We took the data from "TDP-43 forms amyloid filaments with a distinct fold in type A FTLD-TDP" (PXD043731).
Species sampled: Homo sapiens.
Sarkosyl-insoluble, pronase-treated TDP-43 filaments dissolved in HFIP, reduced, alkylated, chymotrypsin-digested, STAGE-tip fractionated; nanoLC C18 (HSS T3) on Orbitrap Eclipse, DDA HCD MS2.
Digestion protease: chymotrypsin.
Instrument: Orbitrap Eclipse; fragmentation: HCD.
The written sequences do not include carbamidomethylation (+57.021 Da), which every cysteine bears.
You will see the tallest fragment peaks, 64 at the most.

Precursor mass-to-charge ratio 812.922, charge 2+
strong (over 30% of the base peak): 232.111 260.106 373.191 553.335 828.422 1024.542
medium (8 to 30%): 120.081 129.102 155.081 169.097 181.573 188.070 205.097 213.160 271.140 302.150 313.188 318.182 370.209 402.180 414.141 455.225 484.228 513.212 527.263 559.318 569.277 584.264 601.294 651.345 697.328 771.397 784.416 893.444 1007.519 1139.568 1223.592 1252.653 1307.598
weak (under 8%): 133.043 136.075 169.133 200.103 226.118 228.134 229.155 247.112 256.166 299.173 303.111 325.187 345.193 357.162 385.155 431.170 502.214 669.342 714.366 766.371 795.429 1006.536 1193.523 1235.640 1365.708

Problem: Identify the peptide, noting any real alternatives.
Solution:
- CVILDPVGPDGKNQL (confidence 0.99)

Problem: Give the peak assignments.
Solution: 559.32 [y5] | 771.40 [y7] | 828.42 [y8] | 1024.54 [y10] | 1139.57 [y11] | 1252.65 [y12] | 260.11 [b2] | 373.19 [b3] | 1006.54 [y10-H2O] | 1007.52 [y10-NH3] | 133.04 [a1] | 232.11 [a2] | 345.19 [a3] | 155.08 [int. GP] | 213.16 [int. VI]

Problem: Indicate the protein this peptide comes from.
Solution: Major vault protein (MVP, Q14764), residues 282 to 296.

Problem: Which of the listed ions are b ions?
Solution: b2 and b3.

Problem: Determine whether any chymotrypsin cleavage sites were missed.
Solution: 1 in total, after L4.

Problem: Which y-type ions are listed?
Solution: y5, y7, y8, y10, y11 and y12.